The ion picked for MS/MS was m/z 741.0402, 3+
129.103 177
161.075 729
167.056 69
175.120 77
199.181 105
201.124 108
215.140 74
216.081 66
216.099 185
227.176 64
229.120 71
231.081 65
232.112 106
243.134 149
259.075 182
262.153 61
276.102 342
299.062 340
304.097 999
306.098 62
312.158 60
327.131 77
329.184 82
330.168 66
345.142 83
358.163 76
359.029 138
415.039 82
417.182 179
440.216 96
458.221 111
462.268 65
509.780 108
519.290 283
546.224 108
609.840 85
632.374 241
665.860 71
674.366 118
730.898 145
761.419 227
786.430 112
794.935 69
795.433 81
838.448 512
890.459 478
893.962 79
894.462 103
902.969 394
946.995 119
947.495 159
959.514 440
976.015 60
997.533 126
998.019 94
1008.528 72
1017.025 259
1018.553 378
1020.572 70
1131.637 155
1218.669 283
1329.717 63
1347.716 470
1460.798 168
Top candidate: (+57.02)-MDLESQIESLKEELGSLSR (likely); alternatively M(+57.02)DLESQIESLKEELGSLSR (long shot)
Species: Homo sapiens
Observed mass: 2220.099 Da
Fragment ions, taking the likeliest candidate: 304.097 [b2], 161.075 [a1], 838.448 [y15²⁺], 890.459 [y8], 1347.716 [y12], 959.514 [y17²⁺], 902.969 [y16²⁺], 1018.553 [y9], 276.102 [a2], 1218.669 [y11], 519.290 [y5], 1017.025 [y18²⁺], 632.374 [y6], 761.419 [y7], 216.099 [internal SQ], 417.182 [b3], 1460.798 [y13], 1131.637 [y10], 243.134 [internal LE], 730.898 [y13²⁺], 674.366 [y12²⁺], 201.124 [internal SL], 509.780 [y9²⁺], 546.224 [b4], 894.462 [y16-NH3²⁺], 609.840 [y11²⁺], 345.142 [internal ESQ], 329.184 [internal SQI], 795.433 [y14²⁺+i], 893.962 [y16-H2O²⁺], 327.131 [internal ESQ-H2O], 175.120 [y1], 358.163 [internal DLE], 215.140 [internal LE-CO], 229.120 [internal DL], 794.935 [y14²⁺], 330.168 [internal LES], 462.268 [y4], 1329.717 [y12-H2O], 262.153 [y2], 312.158 [internal LES-H2O]

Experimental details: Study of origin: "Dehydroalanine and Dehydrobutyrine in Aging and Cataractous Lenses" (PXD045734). The analysed material came from Homo sapiens. Experimental condition: material: lens fiber cells; extract: urea-insoluble fraction. The proteins were cleaved with trypsin. Fragmentation was carried out by HCD, with Q Exactive as the instrument.